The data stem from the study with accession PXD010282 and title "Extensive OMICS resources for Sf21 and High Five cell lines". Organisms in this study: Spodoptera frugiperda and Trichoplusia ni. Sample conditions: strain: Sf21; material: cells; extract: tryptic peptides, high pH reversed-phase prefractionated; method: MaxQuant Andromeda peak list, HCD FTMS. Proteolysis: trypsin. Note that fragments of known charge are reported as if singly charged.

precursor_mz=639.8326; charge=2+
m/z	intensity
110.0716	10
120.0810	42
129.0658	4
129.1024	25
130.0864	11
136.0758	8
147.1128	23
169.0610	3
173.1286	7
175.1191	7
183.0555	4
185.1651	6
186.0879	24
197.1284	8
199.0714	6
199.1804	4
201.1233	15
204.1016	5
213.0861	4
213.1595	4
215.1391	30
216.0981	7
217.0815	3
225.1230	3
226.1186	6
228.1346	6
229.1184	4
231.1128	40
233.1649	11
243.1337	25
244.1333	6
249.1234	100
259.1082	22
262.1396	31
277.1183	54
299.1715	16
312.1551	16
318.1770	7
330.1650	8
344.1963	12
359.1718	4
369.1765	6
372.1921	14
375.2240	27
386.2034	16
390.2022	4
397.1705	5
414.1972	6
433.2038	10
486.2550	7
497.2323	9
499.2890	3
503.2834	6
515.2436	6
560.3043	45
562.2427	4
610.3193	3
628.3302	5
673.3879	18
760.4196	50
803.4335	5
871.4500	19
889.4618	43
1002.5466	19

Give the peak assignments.
m/z 120.08: Imm-F
m/z 129.10: y1-H2O
m/z 130.09: y1-NH3
m/z 147.11: y1
m/z 173.13: internal-SL-CO
m/z 186.09: internal-GQ
m/z 199.07: internal-ES-H2O
m/z 201.12: internal-SL
m/z 215.14: internal-IE-CO
m/z 217.08: internal-ES
m/z 225.12: internal-IE-H2O
m/z 229.12: internal-ID
m/z 243.13: internal-IE
m/z 249.12: a2
m/z 259.11: b2-H2O
m/z 262.14: y2
m/z 277.12: b2
m/z 299.17: internal-LGQ
m/z 312.16: internal-IES-H2O
m/z 330.17: internal-IES
m/z 372.19: b3-H2O
m/z 375.22: y3
m/z 386.20: internal-SLGQ
m/z 390.20: b3
m/z 414.20: internal-GQID
m/z 486.26: y4-NH3
m/z 503.28: y4
m/z 560.30: y5
m/z 673.39: y6
m/z 760.42: y7
m/z 871.45: y8-H2O
m/z 889.46: y8
m/z 1002.55: y9

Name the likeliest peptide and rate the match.
EFIESLGQIDK
How sure: 99%
Close rivals: nothing close

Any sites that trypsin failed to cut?
None.

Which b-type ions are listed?
b2 and b3.

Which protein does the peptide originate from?
DNA repair protein RAD50 (LOC118268905, A0A9R0E989, Spodoptera frugiperda), residues 1271 to 1281; number of other genes with the same peptide: 2.

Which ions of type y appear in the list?
y1, y2, y3, y4, y5, y6, y7, y8 and y9.